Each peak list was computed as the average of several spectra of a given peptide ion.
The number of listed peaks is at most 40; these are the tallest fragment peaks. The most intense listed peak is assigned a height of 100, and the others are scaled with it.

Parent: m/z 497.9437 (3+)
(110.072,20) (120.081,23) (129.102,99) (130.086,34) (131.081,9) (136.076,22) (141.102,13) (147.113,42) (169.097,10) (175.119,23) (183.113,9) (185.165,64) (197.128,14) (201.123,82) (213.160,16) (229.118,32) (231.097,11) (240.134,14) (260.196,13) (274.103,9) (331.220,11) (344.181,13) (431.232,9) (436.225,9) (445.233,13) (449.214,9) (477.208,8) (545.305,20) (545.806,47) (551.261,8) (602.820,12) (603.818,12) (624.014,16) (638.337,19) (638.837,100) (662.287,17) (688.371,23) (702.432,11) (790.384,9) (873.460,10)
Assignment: Q(-17.03)LDHGQKVTELLK (0.99)
PTMs: cyclisation to pyroglutamate on Q1
Chemical formula: C66H110N18O21
Monoisotopic mass: 1490.8093 Da
Intensity explained: 33%
Bonds covered: 6 of 12
Order taken from the database: Q1-H4, G5-Q6, T9-L11
Interpreted peaks: 110.072 Imm-H; 129.102 y(1)-H2O; 130.086 y(1)-NH3; 147.113 y(1); 197.128 a(2); 260.196 y(2); 344.181 internal-TEL; 436.225 b(8)-H2O^2; 445.233 b(8)^2; 449.214 a(4); 477.208 b(4); 662.287 b(6); 702.432 y(6); 790.384 b(7)

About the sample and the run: Species sampled: Escherichia coli. The data were collected using HCD fragmentation.